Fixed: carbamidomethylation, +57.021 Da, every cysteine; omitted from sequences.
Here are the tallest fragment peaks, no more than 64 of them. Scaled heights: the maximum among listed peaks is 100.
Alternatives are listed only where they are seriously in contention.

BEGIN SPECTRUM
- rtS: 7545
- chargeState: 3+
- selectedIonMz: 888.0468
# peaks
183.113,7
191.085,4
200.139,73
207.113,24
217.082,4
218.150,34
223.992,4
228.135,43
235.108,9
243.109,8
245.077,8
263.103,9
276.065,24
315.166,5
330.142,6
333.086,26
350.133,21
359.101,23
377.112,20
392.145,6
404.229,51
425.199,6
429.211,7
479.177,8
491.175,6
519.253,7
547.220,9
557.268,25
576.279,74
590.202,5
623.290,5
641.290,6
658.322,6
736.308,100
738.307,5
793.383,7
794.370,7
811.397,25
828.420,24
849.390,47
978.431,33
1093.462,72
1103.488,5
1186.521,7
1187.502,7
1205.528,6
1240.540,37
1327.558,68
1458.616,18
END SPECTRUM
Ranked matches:
- NLSNQTGICDTMSFDEICGDWAK (99%)
Formula: C110H168N30O41S3; Calculated mass: 2661.1145 Da; Error: +1.5 ppm; Cleavages seen: 18 of 22; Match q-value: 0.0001; Species: Caenorhabditis elegans; Measured neutral mass: 2661.119 Da; Order not shown by the fragments: N1-L2, G7-I8, C9-D10, A22-K23
What each peak is: {"y(2)": 218.150, "y(3)": 404.229, "y(4)": 519.253, "y(5)": 576.279, "y(6)": 736.308, "y(7)": 849.390, "y(7)^2+": 425.199, "y(8)": 978.431, "y(9)": 1093.462, "y(10)": 1240.540, "y(11)": 1327.558, "y(12)": 1458.616, "b(2)": 228.135, "b(3)": 315.166, "b(4)": 429.211, "b(5)": 557.268, "b(6)": 658.322, "b(8)": 828.420, "b(10)": 1103.488, "b(6)-17": 641.290, "b(8)-17": 811.397, "b(11)-18": 1186.521, "b(11)-17": 1187.502, "a(2)": 200.139, "int. SF-28": 207.113, "int. DT": 217.082, "int. SF": 235.108, "int. NQ": 243.109, "int. DE": 245.077, "int. FD": 263.103, "int. CD": 276.065, "int. SNQ": 330.142, "int. CGD": 333.086, "int. SFD": 350.133, "int. CDT-18": 359.101, "int. CDT": 377.112, "int. FDE": 392.145, "int. SFDE": 479.177}

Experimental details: The sample derives from Caenorhabditis elegans. Sample details: material: whole animals, neuronal proteins labelled by TurboID; genotype: pkc-1(nj3) loss of function; pan-neuronal TurboID; time: young adult; extract: streptavidin-enriched proteins, total peptides. Protein cleavage by trypsin. The mass spectrometer used was Q Exactive HF, with HCD as the fragmentation method.